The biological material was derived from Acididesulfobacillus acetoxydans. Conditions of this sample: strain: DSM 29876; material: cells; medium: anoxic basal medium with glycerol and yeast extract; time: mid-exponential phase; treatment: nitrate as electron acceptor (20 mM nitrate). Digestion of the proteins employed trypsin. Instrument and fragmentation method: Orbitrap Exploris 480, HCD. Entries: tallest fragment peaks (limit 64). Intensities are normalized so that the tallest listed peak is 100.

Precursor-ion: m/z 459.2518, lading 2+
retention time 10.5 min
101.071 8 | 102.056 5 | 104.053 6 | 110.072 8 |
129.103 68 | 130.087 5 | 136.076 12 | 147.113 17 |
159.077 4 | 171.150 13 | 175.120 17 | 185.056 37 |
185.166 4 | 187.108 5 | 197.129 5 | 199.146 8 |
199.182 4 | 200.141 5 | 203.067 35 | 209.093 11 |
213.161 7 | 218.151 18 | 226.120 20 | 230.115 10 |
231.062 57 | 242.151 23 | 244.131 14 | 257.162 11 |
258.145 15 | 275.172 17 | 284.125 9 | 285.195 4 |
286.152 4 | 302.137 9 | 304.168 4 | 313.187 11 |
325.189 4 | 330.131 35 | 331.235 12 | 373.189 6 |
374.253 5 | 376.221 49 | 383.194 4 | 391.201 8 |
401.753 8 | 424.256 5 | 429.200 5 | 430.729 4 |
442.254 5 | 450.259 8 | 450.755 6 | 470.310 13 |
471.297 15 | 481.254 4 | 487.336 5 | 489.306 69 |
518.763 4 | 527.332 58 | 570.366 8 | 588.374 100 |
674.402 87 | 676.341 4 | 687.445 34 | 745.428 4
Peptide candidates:
#1 DDVVLTQK: confident
Modifications: none | Elemental formula: C39H68N10O15 | Calculated mass: 916.4866 Da | Share of listed intensity explained: 56% | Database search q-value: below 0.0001 | Source protein: 2Fe-2S ferredoxin-type iron-sulfur binding domain protein (DEACI_0771, A0A8S0XXD4) | Species: Acididesulfobacillus acetoxydans | Stretches of unproven order: none
Marked peaks: y5 at 588.374; y4 at 489.306; y1-H2O at 129.103; b2 at 231.062; y3 at 376.221; a2 at 203.067; b3 at 330.131; y6 at 687.445; y1 at 147.113; y2 at 275.172; y2-NH3 at 258.145; y4-H2O at 471.297; int. VV-CO at 171.150; y2-H2O at 257.162; int. TQ at 230.115; a3 at 302.137; y5-H2O at 570.366; int. VV at 199.146; immonium Q at 101.071; int. VL at 213.161; b4 at 429.200; y1-NH3 at 130.087; int. VL-CO at 185.166
Another precursor seems to contribute: DKFGPVVR/2 at m/z 459.27, with y1 at 175.120; b2 at 244.131; b3 at 391.201; y4 at 470.310; y5 at 527.332; y6 at 674.402